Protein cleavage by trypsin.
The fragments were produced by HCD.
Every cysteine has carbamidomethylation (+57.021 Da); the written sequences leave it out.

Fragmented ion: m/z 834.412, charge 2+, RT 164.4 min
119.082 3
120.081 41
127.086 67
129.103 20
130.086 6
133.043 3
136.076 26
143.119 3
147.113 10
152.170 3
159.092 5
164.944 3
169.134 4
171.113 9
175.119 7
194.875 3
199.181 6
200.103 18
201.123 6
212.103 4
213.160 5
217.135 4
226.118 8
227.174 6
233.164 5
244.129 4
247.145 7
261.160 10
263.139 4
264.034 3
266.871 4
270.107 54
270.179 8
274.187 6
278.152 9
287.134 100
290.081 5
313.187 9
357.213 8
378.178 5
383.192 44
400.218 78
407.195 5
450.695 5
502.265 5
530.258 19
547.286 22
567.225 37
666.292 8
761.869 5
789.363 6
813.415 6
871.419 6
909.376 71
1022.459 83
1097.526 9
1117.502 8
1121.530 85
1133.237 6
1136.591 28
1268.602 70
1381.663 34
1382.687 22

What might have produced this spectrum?
(+43.01)-DKLFVINEVCEMK (98%)

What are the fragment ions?
120.08 → imm F
129.10 → y1-H2O
130.09 → y1-NH3
133.04 → imm C(cam)
147.11 → y1
213.16 → int. VI
233.16 → int. LF-CO
247.15 → int. FV
261.16 → int. LF
270.11 → b2-NH3
278.15 → y2
287.13 → b2
290.08 → int. CE
383.19 → b3-NH3
400.22 → b3
407.20 → y3
530.26 → b4-NH3
547.29 → b4
567.23 → y4
666.29 → y5
909.38 → y7
1022.46 → y8
1121.53 → y9
1268.60 → y10

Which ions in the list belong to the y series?
y1, y2, y3, y4, y5, y7, y8, y9 and y10.

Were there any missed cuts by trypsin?
Number missed: 1, directly after K2.